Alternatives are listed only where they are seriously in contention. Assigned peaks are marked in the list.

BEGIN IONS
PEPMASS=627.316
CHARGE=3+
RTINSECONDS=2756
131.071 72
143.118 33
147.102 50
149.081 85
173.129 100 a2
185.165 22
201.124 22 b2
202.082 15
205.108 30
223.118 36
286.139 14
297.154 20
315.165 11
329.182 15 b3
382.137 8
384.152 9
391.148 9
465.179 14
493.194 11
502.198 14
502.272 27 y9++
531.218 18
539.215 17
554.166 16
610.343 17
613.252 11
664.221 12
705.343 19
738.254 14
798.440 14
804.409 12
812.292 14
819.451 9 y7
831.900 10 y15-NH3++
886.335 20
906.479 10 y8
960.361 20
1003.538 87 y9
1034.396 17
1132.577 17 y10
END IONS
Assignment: SIQASNFEPSGSMQLKR
Confidence: 90%
Share of listed intensity explained: 31% | Bonds covered: 6 of 16 | Measured neutral mass: 1878.926 Da

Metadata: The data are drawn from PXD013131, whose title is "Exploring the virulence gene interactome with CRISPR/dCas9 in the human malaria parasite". Organism(s): Plasmodium falciparum 3D7. The sample: strain: 3D7. Proteolytic enzyme: trypsin. Acquisition: HCD on Q Exactive HF-X.